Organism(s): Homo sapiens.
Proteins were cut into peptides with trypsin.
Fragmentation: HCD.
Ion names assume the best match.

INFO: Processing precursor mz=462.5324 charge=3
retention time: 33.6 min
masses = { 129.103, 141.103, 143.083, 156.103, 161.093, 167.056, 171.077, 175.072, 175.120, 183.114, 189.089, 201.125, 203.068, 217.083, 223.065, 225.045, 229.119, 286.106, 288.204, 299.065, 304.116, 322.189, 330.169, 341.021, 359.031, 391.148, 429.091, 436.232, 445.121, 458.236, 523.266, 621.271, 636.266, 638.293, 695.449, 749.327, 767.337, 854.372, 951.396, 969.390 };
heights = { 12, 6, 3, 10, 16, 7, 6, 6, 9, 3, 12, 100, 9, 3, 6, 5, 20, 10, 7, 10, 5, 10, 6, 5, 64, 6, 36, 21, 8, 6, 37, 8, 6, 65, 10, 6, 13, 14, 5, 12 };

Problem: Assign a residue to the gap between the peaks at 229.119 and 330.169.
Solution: Subtraction gives 101.050, which matches the residue mass of threonine (T) (101.048).

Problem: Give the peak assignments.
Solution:
175.120  y1
322.189  y2
436.232  y3
523.266  y4
638.293  y5
767.337  y6
854.372  y7
969.390  y8
229.119  b2
330.169  b3
621.271  y5-NH3
749.327  y6-H2O
201.125  a2
161.093  int(TS-CO)
171.077  int(TS-H2O)
175.072  int(SD-CO)
189.089  int(TS)
203.068  int(SD)
217.083  int(SE)
286.106  int(TSD-H2O)
304.116  int(TSD)
391.148  int(TSDS)

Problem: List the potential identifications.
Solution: DITSDSEN[+0.9840]SNFR
Conf.: 0.99

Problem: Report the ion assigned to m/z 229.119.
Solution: The m/z 229.119 peak is b2, meaning the first 2 residues (DI), charge 1+.

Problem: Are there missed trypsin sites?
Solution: The peptide contains none.

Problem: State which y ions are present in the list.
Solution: y1, y2, y3, y4, y5, y6, y7 and y8.

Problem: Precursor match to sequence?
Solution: Calculated m/z: 462.5320; error: +0.8 ppm.